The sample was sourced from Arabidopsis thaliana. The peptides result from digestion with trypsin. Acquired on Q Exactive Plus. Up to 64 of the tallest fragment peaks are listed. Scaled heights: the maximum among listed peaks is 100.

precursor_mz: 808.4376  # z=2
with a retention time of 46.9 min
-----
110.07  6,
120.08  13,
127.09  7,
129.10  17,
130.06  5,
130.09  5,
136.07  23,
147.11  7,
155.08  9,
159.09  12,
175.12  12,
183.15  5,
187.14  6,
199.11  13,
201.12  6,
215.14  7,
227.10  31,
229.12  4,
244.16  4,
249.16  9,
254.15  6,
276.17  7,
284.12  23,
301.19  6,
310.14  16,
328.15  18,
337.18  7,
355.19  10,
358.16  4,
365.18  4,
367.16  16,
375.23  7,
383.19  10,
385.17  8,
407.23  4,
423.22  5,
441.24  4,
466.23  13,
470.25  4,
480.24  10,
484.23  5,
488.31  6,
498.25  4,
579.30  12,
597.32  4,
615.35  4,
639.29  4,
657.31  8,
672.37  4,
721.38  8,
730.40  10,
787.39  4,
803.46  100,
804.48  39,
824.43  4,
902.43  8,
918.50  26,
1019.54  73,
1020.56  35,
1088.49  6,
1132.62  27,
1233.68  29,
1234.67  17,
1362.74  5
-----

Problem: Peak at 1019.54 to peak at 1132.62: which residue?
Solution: A difference of 113.08 is observed; it matches leucine or isoleucine (L/I), residue mass 113.08.

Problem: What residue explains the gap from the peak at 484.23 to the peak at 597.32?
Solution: The interval measures 113.09 and matches leucine or isoleucine (L/I), residue mass 113.08.

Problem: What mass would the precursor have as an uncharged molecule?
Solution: It is 1614.861 Da, since (m/z − 1.00728) × 2 gives that value.

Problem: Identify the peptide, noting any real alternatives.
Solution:
* VGPETITDPAFLVTR (near certain, 99%)

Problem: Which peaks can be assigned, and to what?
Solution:
| m/z | ion |
|---|---|
| 120.08 | F immonium |
| 127.09 | int. GP-CO |
| 129.10 | a2 |
| 155.08 | int. GP |
| 175.12 | y1 |
| 187.14 | int. TI-CO |
| 199.11 | int. PE-CO |
| 201.12 | int. VT |
| 215.14 | int. TI |
| 227.10 | int. PE |
| 254.15 | b3 |
| 276.17 | y2 |
| 284.12 | int. GPE |
| 310.14 | int. PET-H2O |
| 328.15 | int. PET |
| 355.19 | a4 |
| 365.18 | b4-H2O |
| 375.23 | y3 |
| 383.19 | b4 |
| 385.17 | int. GPET |
| 466.23 | b5-H2O |
| 484.23 | b5 |
| 488.31 | y4 |
| 579.30 | b6-H2O |
| 597.32 | b6 |
| 657.31 | int. PETITD |
| 721.38 | y13-H2O++ |
| 730.40 | y13++ |
| 803.46 | y7 |
| 918.50 | y8 |
| 1019.54 | y9 |
| 1132.62 | y10 |
| 1233.68 | y11 |
| 1362.74 | y12 |

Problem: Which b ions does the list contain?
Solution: b3, b4, b5 and b6.